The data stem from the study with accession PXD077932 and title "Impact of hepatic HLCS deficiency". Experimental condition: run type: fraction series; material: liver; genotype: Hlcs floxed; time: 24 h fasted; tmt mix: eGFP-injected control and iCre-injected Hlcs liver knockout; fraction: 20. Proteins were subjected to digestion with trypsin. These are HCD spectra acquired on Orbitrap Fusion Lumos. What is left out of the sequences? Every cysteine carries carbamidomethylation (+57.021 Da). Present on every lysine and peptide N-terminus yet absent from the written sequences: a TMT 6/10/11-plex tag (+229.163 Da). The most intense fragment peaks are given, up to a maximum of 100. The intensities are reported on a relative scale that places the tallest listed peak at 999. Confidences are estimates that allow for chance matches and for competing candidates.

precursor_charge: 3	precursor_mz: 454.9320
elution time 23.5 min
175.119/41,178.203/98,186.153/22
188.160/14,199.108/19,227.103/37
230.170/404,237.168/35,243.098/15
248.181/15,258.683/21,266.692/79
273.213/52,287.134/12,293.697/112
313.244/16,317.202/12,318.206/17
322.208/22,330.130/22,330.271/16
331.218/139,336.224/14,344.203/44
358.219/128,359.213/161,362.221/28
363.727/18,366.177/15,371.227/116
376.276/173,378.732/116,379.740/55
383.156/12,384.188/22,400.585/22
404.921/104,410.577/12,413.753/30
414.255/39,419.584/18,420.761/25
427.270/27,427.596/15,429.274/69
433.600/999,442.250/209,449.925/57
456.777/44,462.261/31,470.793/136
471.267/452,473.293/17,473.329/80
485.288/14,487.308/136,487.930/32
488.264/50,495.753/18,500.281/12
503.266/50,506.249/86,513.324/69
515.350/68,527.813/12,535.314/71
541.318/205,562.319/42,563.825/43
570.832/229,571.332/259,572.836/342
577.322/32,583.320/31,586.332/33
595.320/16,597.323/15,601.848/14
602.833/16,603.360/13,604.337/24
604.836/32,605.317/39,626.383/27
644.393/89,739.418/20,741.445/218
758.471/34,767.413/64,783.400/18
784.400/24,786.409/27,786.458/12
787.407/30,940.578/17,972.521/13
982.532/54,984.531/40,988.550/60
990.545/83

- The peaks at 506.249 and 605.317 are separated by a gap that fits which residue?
  A gap of 99.068 fits valine (V), residue mass 99.068.

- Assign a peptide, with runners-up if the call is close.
  EM(ox)VPERK [secure, 99%]

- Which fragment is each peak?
  * 376.276 = y1
* 266.692 = y2^2
* 758.471 = y4
* 379.740 = y4^2
* 429.274 = y5^2
* 359.213 = b1
* 506.249 = b2
* 605.317 = b3
* 515.350 = y2-NH3
* 644.393 = y3-NH3
* 322.208 = y3-H2O^2
* 741.445 = y4-NH3
* 371.227 = y4-NH3^2
* 420.761 = y5-NH3^2
* 940.578 = y6-CH4SO
* 442.250 = b2-CH4SO
* 541.318 = b3-CH4SO
* 767.413 = b5-CH4SO
* 577.322 = a3
* 433.600 = prec-CH4SO^3
* 230.170 = whole tag

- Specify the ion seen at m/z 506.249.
  The peak at m/z 506.249 belongs to b2, i.e. the first 2 residues (EM), charge 1+.

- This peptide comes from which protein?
  Serine/threonine-protein phosphatase 4 regulatory subunit 2 (Ppp4r2, Q0VGB7), residues 319 to 325.

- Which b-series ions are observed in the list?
  b1, b2 and b3.

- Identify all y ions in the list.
  y1, y2, y4 and y5.